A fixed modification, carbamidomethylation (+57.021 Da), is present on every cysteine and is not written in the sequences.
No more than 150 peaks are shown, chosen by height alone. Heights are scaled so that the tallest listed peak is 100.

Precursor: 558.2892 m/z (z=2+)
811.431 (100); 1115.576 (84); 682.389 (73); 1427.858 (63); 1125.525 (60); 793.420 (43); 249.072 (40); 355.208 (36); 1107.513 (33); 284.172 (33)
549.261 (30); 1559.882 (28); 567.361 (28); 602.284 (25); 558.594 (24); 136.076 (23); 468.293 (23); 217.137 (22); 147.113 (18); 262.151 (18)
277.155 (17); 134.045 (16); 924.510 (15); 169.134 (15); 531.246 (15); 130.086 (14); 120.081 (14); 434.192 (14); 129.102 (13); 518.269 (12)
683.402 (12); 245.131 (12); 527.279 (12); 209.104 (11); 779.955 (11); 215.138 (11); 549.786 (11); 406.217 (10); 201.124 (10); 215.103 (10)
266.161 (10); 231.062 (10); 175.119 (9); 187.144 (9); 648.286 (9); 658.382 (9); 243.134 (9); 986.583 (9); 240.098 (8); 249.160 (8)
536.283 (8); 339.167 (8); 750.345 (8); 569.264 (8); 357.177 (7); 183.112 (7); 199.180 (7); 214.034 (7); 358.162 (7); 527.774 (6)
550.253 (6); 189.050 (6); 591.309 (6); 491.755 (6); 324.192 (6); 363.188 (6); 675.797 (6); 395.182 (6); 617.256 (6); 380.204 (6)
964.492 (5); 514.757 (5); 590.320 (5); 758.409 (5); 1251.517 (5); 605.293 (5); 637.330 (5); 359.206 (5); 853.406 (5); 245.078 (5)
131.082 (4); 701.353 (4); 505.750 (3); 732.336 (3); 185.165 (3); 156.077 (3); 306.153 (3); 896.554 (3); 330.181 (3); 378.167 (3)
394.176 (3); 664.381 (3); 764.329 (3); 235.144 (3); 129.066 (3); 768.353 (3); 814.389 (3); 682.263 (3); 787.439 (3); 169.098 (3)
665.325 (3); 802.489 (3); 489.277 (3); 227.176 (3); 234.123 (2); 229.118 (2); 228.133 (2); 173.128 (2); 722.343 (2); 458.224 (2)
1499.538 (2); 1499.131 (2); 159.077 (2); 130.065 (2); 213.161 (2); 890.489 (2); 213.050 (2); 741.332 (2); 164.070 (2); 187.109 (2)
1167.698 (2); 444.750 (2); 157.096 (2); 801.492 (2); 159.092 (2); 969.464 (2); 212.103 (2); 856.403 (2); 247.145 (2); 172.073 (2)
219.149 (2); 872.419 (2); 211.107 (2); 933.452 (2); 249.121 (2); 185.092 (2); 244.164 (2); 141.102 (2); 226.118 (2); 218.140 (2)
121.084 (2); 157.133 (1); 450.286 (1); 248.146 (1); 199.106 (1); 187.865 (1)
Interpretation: [Formyl]-YLEDVIAHK (0.90)
Modifications: formylation on the N-terminus
Formula: C51H78N12O16
Bond coverage: 8 of 8
Observed mass: 1114.564 Da
What each peak is:
y1 147.113
y2 284.172
y3 355.208
y4 468.293
y5 567.361
y6 682.389
y7 811.431
y7^2+ 406.217
y8 924.510
b3 434.192
b5 648.286
b8 969.464
y1-H2O 129.102
y1-NH3 130.086
y2-H2O 266.161
y4-H2O 450.286
y6-H2O 664.381
y7-H2O 793.420
a1 164.070
a2 277.155
precursor 1115.576
internal LED 358.162
immonium Y 136.076

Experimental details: The sample analysed here came from Arabidopsis thaliana. Conditions of this sample: strain: Col-0; material: root; treatment: biotin 150 µM, 1 h; extract: streptavidin pull-down of biotinylated proteins. The proteins underwent trypsin digestion. The data come from Q Exactive HF. Fragments with a clear isotope pattern were recalculated as singly charged ions.